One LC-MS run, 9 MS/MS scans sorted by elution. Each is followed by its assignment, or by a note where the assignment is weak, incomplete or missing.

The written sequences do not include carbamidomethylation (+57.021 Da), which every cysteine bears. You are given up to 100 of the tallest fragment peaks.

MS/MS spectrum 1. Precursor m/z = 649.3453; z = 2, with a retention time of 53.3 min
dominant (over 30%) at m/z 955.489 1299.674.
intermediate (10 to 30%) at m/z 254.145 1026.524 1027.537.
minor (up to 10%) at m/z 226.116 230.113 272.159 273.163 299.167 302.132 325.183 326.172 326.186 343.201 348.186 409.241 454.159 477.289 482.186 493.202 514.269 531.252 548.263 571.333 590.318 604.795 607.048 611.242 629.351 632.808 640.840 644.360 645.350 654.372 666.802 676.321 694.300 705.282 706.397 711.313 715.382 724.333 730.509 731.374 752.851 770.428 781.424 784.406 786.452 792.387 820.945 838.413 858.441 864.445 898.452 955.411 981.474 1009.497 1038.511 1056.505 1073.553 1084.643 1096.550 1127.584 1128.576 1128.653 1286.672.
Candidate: GLTAPQSFSYVK
Assignment confidence: 80%
Alternatives: none
Assigned peaks: 226.116 [internal-PQ] | 254.145 [b3-H2O] | 272.159 [b3] | 325.183 [b4-H2O] | 343.201 [b4] | 409.241 [y3] | 640.840 [precursor-NH3++] | 784.406 [b8-H2O] | 858.441 [y7] | 955.489 [y8] | 1009.497 [y9-NH3] | 1026.524 [y9] | 1127.584 [y10]

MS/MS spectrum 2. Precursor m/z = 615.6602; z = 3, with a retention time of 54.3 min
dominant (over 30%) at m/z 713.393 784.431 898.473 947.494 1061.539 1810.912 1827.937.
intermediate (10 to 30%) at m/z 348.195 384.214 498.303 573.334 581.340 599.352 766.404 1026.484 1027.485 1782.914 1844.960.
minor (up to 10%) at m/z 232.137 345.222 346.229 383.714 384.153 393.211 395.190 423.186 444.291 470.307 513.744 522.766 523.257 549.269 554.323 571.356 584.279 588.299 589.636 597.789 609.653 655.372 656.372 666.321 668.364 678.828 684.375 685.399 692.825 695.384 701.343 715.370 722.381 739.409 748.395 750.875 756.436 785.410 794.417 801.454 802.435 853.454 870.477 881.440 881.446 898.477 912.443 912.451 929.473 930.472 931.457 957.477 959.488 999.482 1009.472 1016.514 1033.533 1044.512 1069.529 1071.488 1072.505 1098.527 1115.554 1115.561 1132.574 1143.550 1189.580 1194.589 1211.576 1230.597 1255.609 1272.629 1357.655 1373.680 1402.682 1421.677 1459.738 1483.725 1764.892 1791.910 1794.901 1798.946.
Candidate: RLDITNANYQT(-h2o)EVLGR
Assignment confidence: 65%
Alternatives: none
Assigned peaks: 232.137 [y2] | 345.222 [y3] | 348.195 [b6-H2O++] | 383.714 [b7-H2O++] | 444.291 [y4] | 470.307 [a4] | 498.303 [b4] | 571.356 [a5] | 573.334 [y5] | 581.340 [b5-H2O] | 599.352 [b5] | 609.653 [precursor-H2O+++] | 656.372 [y6] | 685.399 [a6] | 692.825 [b12-NH3++] | 695.384 [b6-H2O] | 701.343 [b12++] | 713.393 [b6] | 750.875 [b13++] | 756.436 [a7] | 784.431 [b7] | 870.477 [a8] | 881.446 [b8-NH3] | 898.473 [b8] | 930.472 [y8-NH3] | 947.494 [y8] | 1044.512 [b9-NH3] | 1061.539 [b9] | 1115.554 [y10-NH3] | 1132.574 [y10] | 1255.609 [b11-NH3] | 1272.629 [b11] | 1483.725 [b13-NH3] | 1844.960 [precursor]

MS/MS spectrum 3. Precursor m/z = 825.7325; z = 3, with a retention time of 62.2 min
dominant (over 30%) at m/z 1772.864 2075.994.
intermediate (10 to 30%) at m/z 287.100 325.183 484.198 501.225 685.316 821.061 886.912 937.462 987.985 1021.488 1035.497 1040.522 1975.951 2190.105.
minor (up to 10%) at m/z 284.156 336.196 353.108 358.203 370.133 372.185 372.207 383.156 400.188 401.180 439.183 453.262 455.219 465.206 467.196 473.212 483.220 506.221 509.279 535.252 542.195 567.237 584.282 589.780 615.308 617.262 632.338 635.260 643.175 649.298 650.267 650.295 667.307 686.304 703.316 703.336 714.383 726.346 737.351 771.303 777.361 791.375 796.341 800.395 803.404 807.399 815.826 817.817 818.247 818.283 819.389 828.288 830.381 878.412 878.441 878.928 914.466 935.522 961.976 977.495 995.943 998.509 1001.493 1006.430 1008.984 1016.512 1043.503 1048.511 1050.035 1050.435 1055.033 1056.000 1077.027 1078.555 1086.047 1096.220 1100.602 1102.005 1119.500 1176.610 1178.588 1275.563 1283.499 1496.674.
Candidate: N(deam)GNLTTTPLNGVDYHYVGDAQPK
Assignment confidence: 50%
Alternatives: NGN(deam)LTTTPLNGVDYHYVGDAQPK (35%)
Positional isomers that this scan does not fully resolve.
Assigned peaks, taking the likeliest candidate: 287.100 [b3] | 383.156 [b4-NH3] | 400.188 [b4] | 483.220 [b5-H2O] | 484.198 [b5-NH3] | 501.225 [b5] | 615.308 [y6] | 685.316 [b7-H2O] | 686.304 [b7-NH3] | 703.316 [b7] | 714.383 [y7] | 791.375 [b15-NH3++] | 878.412 [y16-NH3++] | 937.462 [y17++] | 987.985 [y18++] | 1086.047 [y20-H2O++] | 1275.563 [y11-NH3] | 1772.864 [y16] | 2075.994 [y19]

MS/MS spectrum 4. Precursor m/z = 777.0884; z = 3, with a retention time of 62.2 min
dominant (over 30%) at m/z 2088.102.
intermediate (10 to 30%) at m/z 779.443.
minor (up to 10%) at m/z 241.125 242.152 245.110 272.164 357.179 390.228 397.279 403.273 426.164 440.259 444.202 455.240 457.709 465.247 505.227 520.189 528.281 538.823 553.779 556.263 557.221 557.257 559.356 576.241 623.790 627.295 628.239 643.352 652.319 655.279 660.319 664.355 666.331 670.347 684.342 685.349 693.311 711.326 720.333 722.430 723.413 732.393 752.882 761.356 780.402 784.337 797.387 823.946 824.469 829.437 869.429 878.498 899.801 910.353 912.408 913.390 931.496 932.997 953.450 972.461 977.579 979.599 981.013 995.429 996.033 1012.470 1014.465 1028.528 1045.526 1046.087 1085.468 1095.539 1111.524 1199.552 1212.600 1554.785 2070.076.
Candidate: LQPESQNLN(deam)EVVVVGYGVQKK
Assignment confidence: 70%
Alternatives: LQPESQN(deam)LNEVVVVGYGVQKK (15%); LQPESQ(deam)NLNEVVVVGYGVQKK (10%)
Positional isomers that this scan does not fully resolve.
Assigned peaks, taking the likeliest candidate: 242.152 [b2] | 390.228 [y7++] | 397.279 [internal-VVVV] | 403.273 [y3] | 538.823 [y10++] | 559.356 [y5] | 664.355 [y18+++] | 722.430 [y6] | 779.443 [y7] | 797.387 [b7] | 823.946 [y15++] | 878.498 [y8] | 931.496 [y17++] | 977.579 [y9] | 996.033 [y18++] | 2070.076 [y19-H2O] | 2088.102 [y19]

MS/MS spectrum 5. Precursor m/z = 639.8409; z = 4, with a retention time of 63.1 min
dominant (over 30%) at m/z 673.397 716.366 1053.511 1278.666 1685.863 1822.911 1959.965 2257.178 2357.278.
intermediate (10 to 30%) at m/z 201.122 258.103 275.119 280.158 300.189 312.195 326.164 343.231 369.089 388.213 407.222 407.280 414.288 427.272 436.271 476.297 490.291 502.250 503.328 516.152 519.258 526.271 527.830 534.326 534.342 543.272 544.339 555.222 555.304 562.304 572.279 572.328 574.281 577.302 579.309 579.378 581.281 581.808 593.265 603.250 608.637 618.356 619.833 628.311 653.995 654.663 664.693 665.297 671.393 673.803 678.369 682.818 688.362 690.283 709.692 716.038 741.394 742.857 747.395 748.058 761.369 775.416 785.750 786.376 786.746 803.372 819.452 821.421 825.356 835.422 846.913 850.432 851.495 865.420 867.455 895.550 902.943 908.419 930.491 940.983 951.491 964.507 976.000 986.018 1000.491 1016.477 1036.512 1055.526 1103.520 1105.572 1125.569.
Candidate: no reliable match

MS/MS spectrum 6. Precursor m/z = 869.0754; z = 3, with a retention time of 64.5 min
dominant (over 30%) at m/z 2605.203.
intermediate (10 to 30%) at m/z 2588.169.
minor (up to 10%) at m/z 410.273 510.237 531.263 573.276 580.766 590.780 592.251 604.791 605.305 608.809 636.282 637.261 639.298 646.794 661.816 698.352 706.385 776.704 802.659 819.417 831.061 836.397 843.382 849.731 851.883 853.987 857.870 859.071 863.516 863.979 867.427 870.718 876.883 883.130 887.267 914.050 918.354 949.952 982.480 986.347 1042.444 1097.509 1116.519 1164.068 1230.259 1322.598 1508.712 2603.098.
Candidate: N(deam)YYHKPVASFNWDYNINETTK
Assignment confidence: 85%
Alternatives: none
Cleavages seen: 9 of 20
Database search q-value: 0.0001
Assigned peaks: 531.263 [b9++] | 604.791 [b10++] | 661.816 [b11++] | 819.417 [y7] | 843.382 [y14-NH3++] | 851.883 [y14++] | 949.952 [y16++] | 982.480 [y8] | 1097.509 [y9] | 1164.068 [y19++] | 1322.598 [b11] | 1508.712 [b12] | 2605.203 [precursor]

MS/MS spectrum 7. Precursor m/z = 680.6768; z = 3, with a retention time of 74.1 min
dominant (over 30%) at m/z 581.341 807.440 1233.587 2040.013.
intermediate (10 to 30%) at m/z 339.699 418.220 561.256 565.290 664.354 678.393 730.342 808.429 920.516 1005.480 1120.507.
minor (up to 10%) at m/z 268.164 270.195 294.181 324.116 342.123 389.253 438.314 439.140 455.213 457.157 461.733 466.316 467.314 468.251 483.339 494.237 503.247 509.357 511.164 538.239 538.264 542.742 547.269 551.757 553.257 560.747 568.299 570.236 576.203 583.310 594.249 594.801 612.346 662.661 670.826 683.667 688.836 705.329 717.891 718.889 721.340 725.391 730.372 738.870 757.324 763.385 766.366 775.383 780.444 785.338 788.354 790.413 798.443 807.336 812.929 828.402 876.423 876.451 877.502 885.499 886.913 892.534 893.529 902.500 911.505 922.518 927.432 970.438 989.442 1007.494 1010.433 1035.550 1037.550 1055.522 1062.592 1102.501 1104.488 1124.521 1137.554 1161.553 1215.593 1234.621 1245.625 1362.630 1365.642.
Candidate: RLPVDPEIDETE(-h2o)VFWGR
Assignment confidence: 40%
Alternatives: RLPVDPEIDET(-h2o)EVFWGR (35%); RLPVDPEIDE(-h2o)TEVFWGR (10%)
Positional isomers that this scan does not fully resolve.
Assigned peaks, taking the likeliest candidate: 270.195 [b2] | 339.699 [b6++] | 418.220 [y3] | 455.213 [internal-DPEI] | 457.157 [internal-DETE(-h2o)] | 466.316 [b4] | 494.237 [y8-H2O++] | 503.247 [y8++] | 551.757 [y9-H2O++] | 560.747 [y9++] | 565.290 [y4] | 581.341 [b5] | 664.354 [y5] | 678.393 [b6] | 688.836 [b12++] | 721.340 [y12-H2O++] | 730.342 [y12++] | 775.383 [y6] | 790.413 [b7-NH3] | 807.440 [b7] | 828.402 [y14-H2O++] | 876.423 [y7] | 902.500 [b8-H2O] | 920.516 [b8] | 1005.480 [y8] | 1035.550 [b9] | 1102.501 [y9-H2O] | 1120.507 [y9] | 1215.593 [y10-H2O] | 1233.587 [y10] | 1362.630 [y11] | 2040.013 [precursor]

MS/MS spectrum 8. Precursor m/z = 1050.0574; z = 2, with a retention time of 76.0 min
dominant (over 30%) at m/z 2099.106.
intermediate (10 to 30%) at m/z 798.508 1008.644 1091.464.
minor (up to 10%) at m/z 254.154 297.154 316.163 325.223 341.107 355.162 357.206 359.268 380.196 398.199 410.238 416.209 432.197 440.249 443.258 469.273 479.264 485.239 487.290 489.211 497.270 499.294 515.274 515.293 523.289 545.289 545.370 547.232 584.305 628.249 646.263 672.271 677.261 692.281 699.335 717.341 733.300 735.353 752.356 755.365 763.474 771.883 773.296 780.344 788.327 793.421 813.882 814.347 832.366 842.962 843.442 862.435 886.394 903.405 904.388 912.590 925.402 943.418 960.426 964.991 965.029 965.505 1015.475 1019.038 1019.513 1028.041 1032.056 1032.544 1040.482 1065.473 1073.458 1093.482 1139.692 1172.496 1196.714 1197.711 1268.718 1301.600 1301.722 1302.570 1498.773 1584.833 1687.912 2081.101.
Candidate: AVSGTVSDN(deam)AGMPLPGVSVLVK
Assignment confidence: 98%
Alternatives: none
Cleavages seen: 11 of 21
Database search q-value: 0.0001
Assigned peaks: 297.154 [b4-H2O] | 359.268 [y3] | 398.199 [b5-H2O] | 416.209 [b5] | 440.249 [internal-PGVSV] | 487.290 [a6] | 497.270 [b6-H2O] | 515.274 [b6] | 545.370 [y5] | 584.305 [b7-H2O] | 699.335 [b8-H2O] | 717.341 [b8] | 798.508 [y8] | 814.347 [b9-H2O] | 832.366 [b9] | 903.405 [b10] | 960.426 [b11] | 964.991 [y20++] | 1008.644 [y10] | 1073.458 [b12-H2O] | 1091.464 [b12] | 1139.692 [y11] | 1196.714 [y12] | 1197.711 [y12 M+1] | 1301.600 [b14] | 1584.833 [y16] | 2099.106 [precursor]

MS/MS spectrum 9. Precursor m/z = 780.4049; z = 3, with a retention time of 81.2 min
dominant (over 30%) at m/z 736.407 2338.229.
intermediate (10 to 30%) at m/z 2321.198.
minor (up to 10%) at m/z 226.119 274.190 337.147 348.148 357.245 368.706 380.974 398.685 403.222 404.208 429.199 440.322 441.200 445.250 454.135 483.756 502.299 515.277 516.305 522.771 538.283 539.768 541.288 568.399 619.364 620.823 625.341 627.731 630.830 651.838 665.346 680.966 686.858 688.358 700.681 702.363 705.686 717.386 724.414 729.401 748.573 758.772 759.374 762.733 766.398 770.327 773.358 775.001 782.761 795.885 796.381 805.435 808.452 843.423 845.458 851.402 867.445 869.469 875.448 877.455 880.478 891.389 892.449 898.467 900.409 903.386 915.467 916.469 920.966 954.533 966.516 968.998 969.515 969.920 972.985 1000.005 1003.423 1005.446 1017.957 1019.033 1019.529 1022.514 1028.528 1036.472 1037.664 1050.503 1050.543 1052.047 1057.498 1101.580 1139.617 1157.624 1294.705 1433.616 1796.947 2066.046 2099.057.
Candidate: TSLEIWKDALTN(deam)VMPHVEVR
Assignment confidence: 95%
Alternatives: none
Cleavages seen: 11 of 19
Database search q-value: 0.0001
Assigned peaks: 274.190 [y2] | 368.706 [y6++] | 403.222 [y3] | 483.756 [y8++] | 502.299 [y4] | 522.771 [b9++] | 620.823 [b11-H2O++] | 736.407 [y6] | 805.435 [y14++] | 867.445 [y7] | 898.467 [y15++] | 966.516 [y8] | 968.998 [b17++] | 1019.529 [y17++] | 1139.617 [b10-H2O] | 1157.624 [b10] | 2066.046 [b18]

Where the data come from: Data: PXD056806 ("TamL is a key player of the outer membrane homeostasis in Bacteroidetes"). The analysed material came from Flavobacterium johnsoniae. Sample details: medium: CYE medium. Proteins were cut into peptides with trypsin. Instrument used: timsTOF Pro.